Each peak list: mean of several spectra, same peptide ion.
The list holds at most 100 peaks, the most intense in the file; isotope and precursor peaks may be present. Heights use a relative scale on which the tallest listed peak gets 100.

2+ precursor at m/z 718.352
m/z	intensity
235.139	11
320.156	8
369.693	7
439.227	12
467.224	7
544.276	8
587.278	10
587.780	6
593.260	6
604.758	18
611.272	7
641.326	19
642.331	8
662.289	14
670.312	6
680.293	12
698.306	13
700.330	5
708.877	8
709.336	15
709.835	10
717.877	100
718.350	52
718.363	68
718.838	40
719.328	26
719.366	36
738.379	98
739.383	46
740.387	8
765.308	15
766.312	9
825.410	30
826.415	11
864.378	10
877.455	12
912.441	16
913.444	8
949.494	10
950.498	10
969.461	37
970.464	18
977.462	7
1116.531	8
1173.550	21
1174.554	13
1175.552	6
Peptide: YVGFGSSPPPSANR
Estimated confidence: 0.99
Formula: C64H94N18O20
Monoisotopic mass: 1434.6892 Da
Matched intensity: 58%
Backbone bonds with an ion: 8 of 13
Peak identities: 235.139 is a2; 320.156 is b3; 369.693 is y7++; 439.227 is a4; 467.224 is b4; 544.276 is y5; 587.278 is y12++; 587.780 is y12++ 13C; 593.260 is b6-H2O; 611.272 is b6; 641.326 is y6; 642.331 is y6 13C; 670.312 is a7; 680.293 is b7-H2O; 698.306 is b7; 709.336 is p-H2O++; 709.835 is p-H2O++ 13C; 718.350 is p++; 738.379 is y7; 739.383 is y7 13C; 740.387 is y7 13C2; 825.410 is y8; 826.415 is y8 13C; 912.441 is y9; 913.444 is y9 13C; 969.461 is y10; 970.464 is y10 13C; 1116.531 is y11; 1173.550 is y12; 1174.554 is y12 13C; 1175.552 is y12 13C2

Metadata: Sample species: Zea mays. Note that fragmentation was by CID.